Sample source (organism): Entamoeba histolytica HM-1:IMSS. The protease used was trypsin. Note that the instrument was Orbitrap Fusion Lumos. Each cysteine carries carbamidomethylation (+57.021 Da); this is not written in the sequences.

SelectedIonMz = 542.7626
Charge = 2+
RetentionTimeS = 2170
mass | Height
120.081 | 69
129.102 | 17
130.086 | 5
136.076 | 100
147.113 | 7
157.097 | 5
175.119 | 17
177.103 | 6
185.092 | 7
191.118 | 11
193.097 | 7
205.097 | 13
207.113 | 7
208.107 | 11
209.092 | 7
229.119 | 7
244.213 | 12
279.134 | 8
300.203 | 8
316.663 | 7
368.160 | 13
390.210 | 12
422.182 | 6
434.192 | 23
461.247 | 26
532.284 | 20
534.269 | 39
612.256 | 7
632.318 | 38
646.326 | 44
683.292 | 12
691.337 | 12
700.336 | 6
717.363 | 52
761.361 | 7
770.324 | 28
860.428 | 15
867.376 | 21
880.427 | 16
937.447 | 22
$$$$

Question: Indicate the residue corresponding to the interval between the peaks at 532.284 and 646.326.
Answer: A gap of 114.042 fits asparagine (N), residue mass 114.043.

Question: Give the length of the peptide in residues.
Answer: 10 residues long.

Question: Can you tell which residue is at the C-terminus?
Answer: Arginine, written R.

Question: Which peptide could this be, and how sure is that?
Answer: FGYANAASQR, probability 99%

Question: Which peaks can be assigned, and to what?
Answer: immonium F 120.081, immonium Y 136.076, y1 175.119, a2 177.103, b2 205.097, b3 368.160, y3 390.210, y4 461.247, y5 532.284, y6 646.326, y7-NH3 700.336, y7 717.363, y8 880.427, y9 937.447

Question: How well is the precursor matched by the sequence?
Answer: Against the calculated m/z of 542.7622, the error is +0.8 ppm.